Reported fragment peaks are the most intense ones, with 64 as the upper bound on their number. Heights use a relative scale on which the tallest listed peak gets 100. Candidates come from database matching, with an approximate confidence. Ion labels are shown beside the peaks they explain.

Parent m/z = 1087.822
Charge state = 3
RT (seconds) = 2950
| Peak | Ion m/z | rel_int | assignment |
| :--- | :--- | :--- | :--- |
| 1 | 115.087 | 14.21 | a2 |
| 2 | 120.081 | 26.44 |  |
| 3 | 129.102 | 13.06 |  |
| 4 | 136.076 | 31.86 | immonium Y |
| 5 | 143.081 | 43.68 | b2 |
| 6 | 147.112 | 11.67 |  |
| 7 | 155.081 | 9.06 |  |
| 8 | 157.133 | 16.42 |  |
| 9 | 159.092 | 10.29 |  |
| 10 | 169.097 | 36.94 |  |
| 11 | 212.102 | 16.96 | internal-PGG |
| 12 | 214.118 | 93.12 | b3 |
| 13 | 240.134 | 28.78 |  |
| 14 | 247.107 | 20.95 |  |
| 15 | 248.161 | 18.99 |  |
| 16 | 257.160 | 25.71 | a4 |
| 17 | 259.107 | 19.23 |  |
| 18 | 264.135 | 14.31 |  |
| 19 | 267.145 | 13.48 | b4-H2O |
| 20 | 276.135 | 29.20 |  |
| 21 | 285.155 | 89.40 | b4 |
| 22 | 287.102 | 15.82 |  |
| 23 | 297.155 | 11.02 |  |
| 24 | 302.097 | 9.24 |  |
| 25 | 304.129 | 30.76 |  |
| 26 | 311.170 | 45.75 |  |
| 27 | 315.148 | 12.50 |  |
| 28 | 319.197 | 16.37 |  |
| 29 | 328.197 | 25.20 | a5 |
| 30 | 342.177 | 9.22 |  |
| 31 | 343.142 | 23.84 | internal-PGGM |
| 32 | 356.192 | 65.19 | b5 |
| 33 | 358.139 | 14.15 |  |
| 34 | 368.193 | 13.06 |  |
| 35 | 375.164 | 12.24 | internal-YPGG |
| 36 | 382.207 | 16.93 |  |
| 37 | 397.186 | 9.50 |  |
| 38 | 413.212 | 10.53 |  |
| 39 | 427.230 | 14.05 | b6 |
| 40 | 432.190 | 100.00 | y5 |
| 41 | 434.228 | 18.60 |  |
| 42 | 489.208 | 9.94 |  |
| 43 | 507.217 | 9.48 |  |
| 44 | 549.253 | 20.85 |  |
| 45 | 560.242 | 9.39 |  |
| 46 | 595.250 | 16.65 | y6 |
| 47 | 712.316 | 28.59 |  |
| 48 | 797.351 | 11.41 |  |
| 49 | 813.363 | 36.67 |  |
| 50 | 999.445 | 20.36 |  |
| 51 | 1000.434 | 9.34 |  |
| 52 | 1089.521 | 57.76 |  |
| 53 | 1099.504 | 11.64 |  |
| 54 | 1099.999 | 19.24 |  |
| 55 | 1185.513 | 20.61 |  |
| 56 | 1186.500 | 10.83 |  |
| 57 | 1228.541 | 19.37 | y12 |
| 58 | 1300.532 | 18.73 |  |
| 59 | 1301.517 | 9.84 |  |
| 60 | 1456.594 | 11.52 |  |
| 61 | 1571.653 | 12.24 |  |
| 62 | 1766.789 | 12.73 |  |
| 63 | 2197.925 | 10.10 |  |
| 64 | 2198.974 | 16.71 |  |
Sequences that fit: {"AAAAAAGGGYTAMPAPMSVYSHPAHAEQYPGGMA": 0.90}
Modified residues: none | Elemental formula: C142H209N39O44S3 | Monoisotopic mass: 3260.4478 Da | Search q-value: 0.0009 | Source protein: Forkhead box protein C1 (FOXC1, Q12948) | Taxon: Homo sapiens | Specificity: one end was not made by the enzyme

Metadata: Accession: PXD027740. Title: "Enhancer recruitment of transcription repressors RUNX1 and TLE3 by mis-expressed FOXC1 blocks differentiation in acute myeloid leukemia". The sample is from Homo sapiens. Protease used: trypsin. Spectra were recorded on Q Exactive using HCD fragmentation.